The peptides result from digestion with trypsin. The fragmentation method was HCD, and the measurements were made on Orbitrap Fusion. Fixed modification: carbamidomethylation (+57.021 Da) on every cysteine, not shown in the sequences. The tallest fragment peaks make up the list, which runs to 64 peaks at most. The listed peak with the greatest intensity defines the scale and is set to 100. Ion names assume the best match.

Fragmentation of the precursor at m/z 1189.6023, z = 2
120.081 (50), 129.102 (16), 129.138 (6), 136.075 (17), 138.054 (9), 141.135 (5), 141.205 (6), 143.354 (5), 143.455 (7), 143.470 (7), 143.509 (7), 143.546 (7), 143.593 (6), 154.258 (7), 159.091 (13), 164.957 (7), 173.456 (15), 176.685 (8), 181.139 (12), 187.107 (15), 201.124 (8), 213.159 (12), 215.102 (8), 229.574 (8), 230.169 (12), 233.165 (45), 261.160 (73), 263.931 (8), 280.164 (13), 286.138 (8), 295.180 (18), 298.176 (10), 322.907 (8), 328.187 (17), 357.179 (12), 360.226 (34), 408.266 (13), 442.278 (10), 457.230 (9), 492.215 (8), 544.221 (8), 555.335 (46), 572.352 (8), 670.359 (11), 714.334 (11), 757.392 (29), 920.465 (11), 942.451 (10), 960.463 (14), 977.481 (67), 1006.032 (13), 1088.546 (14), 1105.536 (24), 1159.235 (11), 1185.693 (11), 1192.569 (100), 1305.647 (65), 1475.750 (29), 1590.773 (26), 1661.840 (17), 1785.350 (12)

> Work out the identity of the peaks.
181.14 is y1 +R[Label:13C(6)], 295.18 is y2 +N, 408.27 is y3 +I, 555.34 is y4 +F, 670.36 is y5 +D, 757.39 is y6 +S, 920.47 is y7 +Y, 977.48 is y8 +G, 1105.54 is y9 +Q, 1192.57 is y10 +S, 1305.65 is y11 +L, 1475.75 is y13 +GL, 1590.77 is y14 +D, 1661.84 is y15 +A, 261.16 is b2 +FL, 360.23 is b3 +V, 960.46 is b9, 942.45 is b9-H2O, 233.17 is a2, 201.12 is internal-LS, 213.16 is internal-LV, 286.14 is internal-DGL, 328.19 is internal-VLD, 357.18 is internal-ADGL, 457.23 is internal-VLDE, 120.08 is imm F, 136.08 is imm Y

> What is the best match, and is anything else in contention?
* FLVLDEADGLLSQGYSDFINR[Label:13C(6)]	99%

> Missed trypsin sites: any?
No missed sites.

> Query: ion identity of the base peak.
m/z 1192.569 corresponds to y10, i.e. the last 10 residues (SQGYSDFINR), charge 1+.

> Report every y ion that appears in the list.
y1, y2, y3, y4, y5, y6, y7, y8, y9, y10, y11, y13, y14 and y15.